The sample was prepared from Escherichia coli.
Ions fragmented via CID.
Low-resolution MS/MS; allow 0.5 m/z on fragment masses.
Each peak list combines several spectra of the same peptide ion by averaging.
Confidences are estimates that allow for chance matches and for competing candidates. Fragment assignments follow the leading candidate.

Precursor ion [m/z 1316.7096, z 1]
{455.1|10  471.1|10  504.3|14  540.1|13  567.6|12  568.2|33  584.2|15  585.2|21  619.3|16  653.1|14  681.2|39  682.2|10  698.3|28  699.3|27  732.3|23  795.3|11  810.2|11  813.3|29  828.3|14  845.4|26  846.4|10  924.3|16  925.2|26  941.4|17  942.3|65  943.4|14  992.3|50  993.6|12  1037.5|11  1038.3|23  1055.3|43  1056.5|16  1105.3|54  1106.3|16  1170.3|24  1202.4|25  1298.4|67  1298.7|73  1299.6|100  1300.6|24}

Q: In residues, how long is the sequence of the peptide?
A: Residues: 11.

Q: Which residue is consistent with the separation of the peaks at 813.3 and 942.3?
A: That is a gap of 129.0, so it matches glutamate (E) (residue mass 129.0).

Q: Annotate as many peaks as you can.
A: 619.3 is y5, 732.3 is y6, 845.4 is y7, 992.3 is y8, 1105.3 is y9, 1202.4 is y10, 585.2 is b5, 698.3 is b6, 813.3 is b7, 942.3 is b8, 1055.3 is b9, 1170.3 is b10, 828.3 is y7-NH3, 568.2 is b5-NH3, 681.2 is b6-NH3, 795.3 is b7-H2O, 924.3 is b8-H2O, 1037.5 is b9-H2O, 1298.7 is p-H2O, 1299.6 is p-NH3, 682.2 is b6-NH3 isotope, 846.4 is y7 isotope, 943.4 is b8 isotope, 1056.5 is b9 isotope, 1106.3 is y9 isotope

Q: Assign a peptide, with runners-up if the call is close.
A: NPLFLLDEIDK - 99%

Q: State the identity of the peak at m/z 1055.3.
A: m/z 1055.3 represents b9, namely the first 9 residues (NPLFLLDEI), charge 1+.

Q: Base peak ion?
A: m/z 1299.6 is due to p-NH3, that is, the whole peptide after loss of ammonia.

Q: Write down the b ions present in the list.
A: b5, b6, b7, b8, b9 and b10.

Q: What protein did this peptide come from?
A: Lon protease (lon, P0A9M0), residues 417 to 427.